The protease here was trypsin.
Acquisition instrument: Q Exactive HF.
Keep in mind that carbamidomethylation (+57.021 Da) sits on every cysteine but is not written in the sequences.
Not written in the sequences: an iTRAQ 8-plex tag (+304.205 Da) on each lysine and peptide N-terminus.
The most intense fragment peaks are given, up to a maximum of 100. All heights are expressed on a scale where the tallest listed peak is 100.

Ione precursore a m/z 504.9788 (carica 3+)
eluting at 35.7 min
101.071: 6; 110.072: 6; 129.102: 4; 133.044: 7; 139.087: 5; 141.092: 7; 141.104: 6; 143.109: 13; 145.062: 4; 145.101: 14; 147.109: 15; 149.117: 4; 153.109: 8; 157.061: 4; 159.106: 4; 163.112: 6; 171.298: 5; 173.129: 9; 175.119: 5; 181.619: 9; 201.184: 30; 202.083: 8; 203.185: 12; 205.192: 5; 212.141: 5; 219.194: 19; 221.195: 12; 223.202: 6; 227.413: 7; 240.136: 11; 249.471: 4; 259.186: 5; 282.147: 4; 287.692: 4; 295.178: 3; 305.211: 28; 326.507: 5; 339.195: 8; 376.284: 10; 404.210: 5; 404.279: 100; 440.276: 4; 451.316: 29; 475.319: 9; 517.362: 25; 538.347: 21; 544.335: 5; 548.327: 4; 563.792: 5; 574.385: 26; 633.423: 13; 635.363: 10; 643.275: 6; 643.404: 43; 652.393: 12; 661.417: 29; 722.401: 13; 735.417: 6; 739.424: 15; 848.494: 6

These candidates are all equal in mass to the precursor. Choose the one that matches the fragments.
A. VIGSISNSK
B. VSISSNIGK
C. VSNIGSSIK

A, namely VIGSISNSK. The counts of b and y ions that match are 8 for A, 2 for B and 2 for C.

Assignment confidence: 99%
Assignments:
145.062  int GS
202.083  int SN
305.211  whole tag
376.284  a1
404.279  b1
451.316  y1
517.362  b2
538.347  y2
574.385  b3
633.423  a4
635.363  y3-NH3
643.404  b4-H2O
652.393  y3
661.417  b4
722.401  y4-NH3
739.424  y4